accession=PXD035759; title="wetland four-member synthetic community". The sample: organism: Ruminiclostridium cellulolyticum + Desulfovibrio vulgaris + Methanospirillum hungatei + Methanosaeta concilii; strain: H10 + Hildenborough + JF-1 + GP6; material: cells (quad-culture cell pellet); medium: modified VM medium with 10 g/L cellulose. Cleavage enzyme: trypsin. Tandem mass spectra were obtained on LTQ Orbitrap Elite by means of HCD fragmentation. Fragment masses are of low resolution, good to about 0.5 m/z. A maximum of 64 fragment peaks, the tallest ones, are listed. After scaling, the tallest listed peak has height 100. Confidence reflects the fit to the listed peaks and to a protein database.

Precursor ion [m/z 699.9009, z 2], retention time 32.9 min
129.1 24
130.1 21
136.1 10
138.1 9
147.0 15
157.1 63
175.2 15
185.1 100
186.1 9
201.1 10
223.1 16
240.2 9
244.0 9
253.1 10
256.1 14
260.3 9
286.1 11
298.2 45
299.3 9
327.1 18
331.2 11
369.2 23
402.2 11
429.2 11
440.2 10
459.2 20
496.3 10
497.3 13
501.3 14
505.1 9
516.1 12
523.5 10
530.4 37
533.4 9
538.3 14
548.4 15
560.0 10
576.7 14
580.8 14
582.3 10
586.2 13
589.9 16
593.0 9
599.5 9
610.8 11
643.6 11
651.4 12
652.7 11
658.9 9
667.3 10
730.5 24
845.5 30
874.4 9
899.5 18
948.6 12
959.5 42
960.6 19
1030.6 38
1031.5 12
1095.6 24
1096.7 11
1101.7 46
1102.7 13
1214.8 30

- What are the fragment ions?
  147.0  y1
260.3  y2
331.2  y3
402.2  y4
459.2  y5
530.4  y6
643.6  y7
730.5  y8
845.5  y9
959.5  y10
1030.6  y11
1101.7  y12
1214.8  y13
185.1  b2
298.2  b3
369.2  b4
440.2  b5
129.1  y1-H2O
651.4  b7-H2O
157.1  a2
960.6  y10 iso1
1031.5  y11 iso1
1102.7  y12 iso1

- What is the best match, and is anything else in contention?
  {"AIIAANDSLAGAAIK": "99%"}

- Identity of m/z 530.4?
  The identity of the m/z 530.4 peak is y6: the last 6 residues (AGAAIK), charge 1+.